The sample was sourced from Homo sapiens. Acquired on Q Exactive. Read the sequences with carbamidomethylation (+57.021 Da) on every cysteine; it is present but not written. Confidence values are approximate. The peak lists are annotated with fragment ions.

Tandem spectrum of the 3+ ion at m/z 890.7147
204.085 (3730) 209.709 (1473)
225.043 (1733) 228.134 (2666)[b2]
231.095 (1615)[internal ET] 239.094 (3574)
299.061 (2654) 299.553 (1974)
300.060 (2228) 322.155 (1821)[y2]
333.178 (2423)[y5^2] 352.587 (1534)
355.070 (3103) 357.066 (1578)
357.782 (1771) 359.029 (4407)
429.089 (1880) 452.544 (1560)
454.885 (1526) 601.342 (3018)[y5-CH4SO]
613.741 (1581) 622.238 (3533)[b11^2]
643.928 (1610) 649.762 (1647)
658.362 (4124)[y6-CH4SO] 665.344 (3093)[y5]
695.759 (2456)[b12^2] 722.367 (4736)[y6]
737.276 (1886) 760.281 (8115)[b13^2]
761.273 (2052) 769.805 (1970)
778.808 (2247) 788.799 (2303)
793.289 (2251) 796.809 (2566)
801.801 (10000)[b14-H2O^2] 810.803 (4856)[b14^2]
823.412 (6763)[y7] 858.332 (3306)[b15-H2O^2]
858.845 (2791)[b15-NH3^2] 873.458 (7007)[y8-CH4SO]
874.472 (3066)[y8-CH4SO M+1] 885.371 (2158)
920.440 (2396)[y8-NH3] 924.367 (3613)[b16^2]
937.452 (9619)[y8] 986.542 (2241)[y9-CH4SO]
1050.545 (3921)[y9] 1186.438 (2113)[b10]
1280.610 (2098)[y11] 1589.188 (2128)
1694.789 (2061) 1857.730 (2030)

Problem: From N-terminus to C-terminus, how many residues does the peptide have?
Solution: A total of 23 residues.

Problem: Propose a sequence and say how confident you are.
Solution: VQHCHYCGGSGM(ox)ETINTGPFVM(ox)R
Conf.: 0.99

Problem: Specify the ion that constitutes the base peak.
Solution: Assignment for m/z 801.801: b14-H2O^2, i.e. the first 14 residues (VQHCHYCGGSGMET), charge 2+ after loss of water.